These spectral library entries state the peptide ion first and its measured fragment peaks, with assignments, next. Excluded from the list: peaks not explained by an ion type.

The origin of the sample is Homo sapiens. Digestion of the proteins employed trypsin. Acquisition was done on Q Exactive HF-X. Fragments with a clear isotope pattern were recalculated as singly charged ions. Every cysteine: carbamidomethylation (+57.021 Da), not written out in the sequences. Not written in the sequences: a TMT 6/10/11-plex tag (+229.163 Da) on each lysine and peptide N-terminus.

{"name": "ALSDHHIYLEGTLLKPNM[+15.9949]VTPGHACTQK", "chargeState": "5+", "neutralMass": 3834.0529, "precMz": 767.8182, "productMz": [110.0716, 136.0762, 212.1035, 223.1561, 230.1711, 249.1606, 251.1510, 275.1261, 277.1557, 292.1411, 301.2081, 359.1394, 363.1789, 376.2771, 414.2929, 471.3511, 504.3358, 605.3837, 616.3526, 725.4171, 735.4001, 753.4119, 765.4160, 836.4528, 862.4760, 872.4597, 890.4709, 973.5112, 975.5599, 985.5438, 1003.5555, 1030.5315, 1127.5865, 1138.6263, 1166.6199, 1228.6324, 1279.7056, 1408.7491, 1465.7670, 1548.8055, 1621.8350, 1661.8972, 1685.8369, 1979.0977, 2150.2478, 2363.3376, 2768.5273, 2832.5215], "ab": [100, 9, 3, 8, 33, 9, 5, 6, 8, 3, 3, 4, 3, 13, 3, 4, 10, 13, 52, 9, 4, 72, 24, 23, 28, 7, 71, 15, 8, 4, 29, 4, 53, 3, 21, 8, 6, 9, 4, 5, 9, 3, 5, 3, 8, 3, 9, 3], "ion": ["imm H", "imm Y", "int PN", "int HI-CO", "cleaved tag", "int IY-CO", "int HI", "int HH", "int IY", "int PGH", "b1", "int PNM[+15.9949]", "int PGHA", "y1", "b2", "int LK", "y2", "y3", "b4", "a5", "b5-H2O", "b5", "y4", "y5", "a6", "b6-H2O", "b6", "y6", "a7", "b7-H2O", "b7", "y7", "y8", "a8", "b8", "y9", "b9", "b10", "b11", "b12-H2O", "y13-CH4SO", "b13-H2O", "y13", "y14-CH4SO", "b15", "y18-CH4SO", "y21-CH4SO", "y21"]}
Confidence: 99%

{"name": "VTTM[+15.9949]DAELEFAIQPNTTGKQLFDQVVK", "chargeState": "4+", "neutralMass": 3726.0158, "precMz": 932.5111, "productMz": [101.0711, 102.0551, 120.0810, 201.0875, 212.1035, 215.1396, 219.1134, 225.1239, 230.1709, 242.1505, 243.1346, 277.1186, 316.1149, 329.2402, 376.2767, 430.2877, 475.3453, 531.3351, 574.4139, 660.3604, 678.3700, 685.4452, 702.4733, 729.3992, 793.3984, 800.4367, 817.5015, 828.4807, 864.4357, 929.4801, 964.5695, 975.4681, 993.4787, 1042.5627, 1077.6548, 1106.5627, 1171.6063, 1235.6050, 1382.6740, 1453.7090, 1619.9927, 1721.0420, 1822.0938, 1936.1335, 2015.1665, 2033.1857, 2143.2339, 2144.2227, 2161.2439, 2274.3325], "ab": [6, 7, 35, 5, 5, 5, 5, 4, 38, 5, 22, 4, 4, 6, 37, 5, 27, 6, 8, 5, 10, 4, 17, 9, 47, 4, 6, 4, 50, 12, 7, 6, 100, 4, 4, 36, 8, 34, 5, 5, 8, 6, 6, 7, 11, 93, 7, 21, 7, 8], "ion": ["imm Q", "imm E", "imm F", "int AE", "int PN", "int EL-CO", "int FA", "int EL-H2O", "cleaved tag", "int IQ", "int EL", "int EF", "int DAE", "b1", "y1", "b2", "y2", "b3", "y3", "b4-H2O", "b4", "y4-NH3", "y4", "b5-CH4SO", "b5", "b6-CH4SO", "y5", "int PNTTGK", "b6", "b7-CH4SO", "y6", "b7-H2O", "b7", "b8-CH4SO", "y7", "b8", "b9-CH4SO", "b9", "b10", "b11", "y10", "y11", "y12", "y13", "y14-H2O", "y14", "y15-H2O", "y15-NH3", "y15", "y16"]}
Confidence: 99%